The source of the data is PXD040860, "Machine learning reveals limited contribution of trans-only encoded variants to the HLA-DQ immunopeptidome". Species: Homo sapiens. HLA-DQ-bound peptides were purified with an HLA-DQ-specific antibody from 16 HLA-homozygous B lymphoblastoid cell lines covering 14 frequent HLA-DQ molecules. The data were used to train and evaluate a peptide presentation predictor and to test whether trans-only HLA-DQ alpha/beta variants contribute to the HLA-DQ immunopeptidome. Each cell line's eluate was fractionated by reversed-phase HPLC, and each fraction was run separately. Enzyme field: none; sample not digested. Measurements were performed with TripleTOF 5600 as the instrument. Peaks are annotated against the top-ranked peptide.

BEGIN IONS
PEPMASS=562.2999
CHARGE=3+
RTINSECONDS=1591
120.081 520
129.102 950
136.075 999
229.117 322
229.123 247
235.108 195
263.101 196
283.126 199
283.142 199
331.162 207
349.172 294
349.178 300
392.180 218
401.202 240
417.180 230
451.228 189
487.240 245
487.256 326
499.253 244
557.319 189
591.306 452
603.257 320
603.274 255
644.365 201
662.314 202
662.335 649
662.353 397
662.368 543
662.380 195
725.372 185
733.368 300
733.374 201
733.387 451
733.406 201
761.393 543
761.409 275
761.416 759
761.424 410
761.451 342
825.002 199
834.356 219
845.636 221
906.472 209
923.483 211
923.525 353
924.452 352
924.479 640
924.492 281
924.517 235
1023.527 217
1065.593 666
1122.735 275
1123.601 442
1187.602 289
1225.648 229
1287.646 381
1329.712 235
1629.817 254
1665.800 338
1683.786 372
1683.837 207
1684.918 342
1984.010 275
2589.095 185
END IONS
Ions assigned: 349.172 is y3, 662.335 is y6, 761.409 is y7, 662.353 is b6, 761.416 is b7, 924.479 is b8, 331.162 is y3-H2O, 906.472 is b8-H2O, 392.180 is internal YVE, 120.081 is F immonium, 136.075 is Y immonium
Candidate: VKDFATVYVEAIKDS - 0.90
Modified residues: none
Chemical formula: C77H121N17O25
Backbone bonds with an ion: 5 of 14
Protein match: Apolipoprotein A-I (APOA1, P15497)
Measured neutral mass: 1683.878 Da